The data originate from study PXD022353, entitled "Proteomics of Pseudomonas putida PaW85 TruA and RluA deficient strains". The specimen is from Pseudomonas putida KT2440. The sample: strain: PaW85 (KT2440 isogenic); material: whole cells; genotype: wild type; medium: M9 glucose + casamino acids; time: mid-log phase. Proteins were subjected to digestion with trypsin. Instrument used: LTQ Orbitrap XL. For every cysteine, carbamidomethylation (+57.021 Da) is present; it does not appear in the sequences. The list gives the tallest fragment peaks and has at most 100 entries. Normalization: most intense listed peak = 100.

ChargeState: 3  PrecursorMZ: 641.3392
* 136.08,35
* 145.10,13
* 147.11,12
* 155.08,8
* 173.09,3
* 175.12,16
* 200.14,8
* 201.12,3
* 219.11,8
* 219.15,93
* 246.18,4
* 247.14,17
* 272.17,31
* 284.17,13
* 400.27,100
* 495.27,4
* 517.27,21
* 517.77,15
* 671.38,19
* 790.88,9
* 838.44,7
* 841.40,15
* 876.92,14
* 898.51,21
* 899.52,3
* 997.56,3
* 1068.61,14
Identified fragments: 147.11 y1 +K | 400.27 y3 +PR | 671.38 y6 +GVD | 898.51 y8 +NL | 1068.61 y10 +AV | 838.44 y15++ | 247.14 b2 +FV | 219.15 a2 | 136.08 immonium Y
Call: FVESYDIAVNLGVDPRK (confidence 90%)
Mods: none
Elemental formula: C87H136N22O27
Backbone bonds with an ion: 6 of 16
From protein: Large ribosomal subunit protein uL1 (rplA, Q88QP4)
Residues: 38-54